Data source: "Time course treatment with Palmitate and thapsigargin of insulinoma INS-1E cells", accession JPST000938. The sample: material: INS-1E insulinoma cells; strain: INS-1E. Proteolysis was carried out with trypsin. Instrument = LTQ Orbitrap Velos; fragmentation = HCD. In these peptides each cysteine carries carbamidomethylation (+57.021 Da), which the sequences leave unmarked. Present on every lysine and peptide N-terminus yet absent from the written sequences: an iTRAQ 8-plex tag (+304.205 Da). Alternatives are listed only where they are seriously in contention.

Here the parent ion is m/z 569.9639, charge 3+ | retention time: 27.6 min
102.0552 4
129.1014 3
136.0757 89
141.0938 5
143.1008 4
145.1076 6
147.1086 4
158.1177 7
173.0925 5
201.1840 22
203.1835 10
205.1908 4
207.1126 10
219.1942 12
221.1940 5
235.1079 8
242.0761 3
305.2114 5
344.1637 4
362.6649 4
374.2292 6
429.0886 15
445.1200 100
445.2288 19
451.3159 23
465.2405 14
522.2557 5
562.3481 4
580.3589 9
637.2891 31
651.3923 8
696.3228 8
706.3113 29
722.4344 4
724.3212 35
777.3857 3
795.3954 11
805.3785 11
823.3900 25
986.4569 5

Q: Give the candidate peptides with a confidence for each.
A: CGDSVYAAEK, 99%

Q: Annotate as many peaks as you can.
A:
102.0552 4 imm E
129.1014 3 ?
136.0757 89 imm Y
141.0938 5 ?
143.1008 4 ?
145.1076 6 ?
147.1086 4 ?
158.1177 7 ?
173.0925 5 ?
201.1840 22 ?
203.1835 10 ?
205.1908 4 ?
207.1126 10 internal YA-28
219.1942 12 ?
221.1940 5 ?
235.1079 8 internal YA
242.0761 3 ?
305.2114 5 intact tag
344.1637 4 ?
362.6649 4 ?
374.2292 6 ?
429.0886 15 ?
445.1200 100 ?
445.2288 19 ?
451.3159 23 y1
465.2405 14 b1
522.2557 5 ?
562.3481 4 y2-18
580.3589 9 y2
637.2891 31 b3
651.3923 8 y3
696.3228 8 a4
706.3113 29 b4-18
722.4344 4 y4
724.3212 35 b4
777.3857 3 ?
795.3954 11 a5
805.3785 11 b5-18
823.3900 25 b5
986.4569 5 b6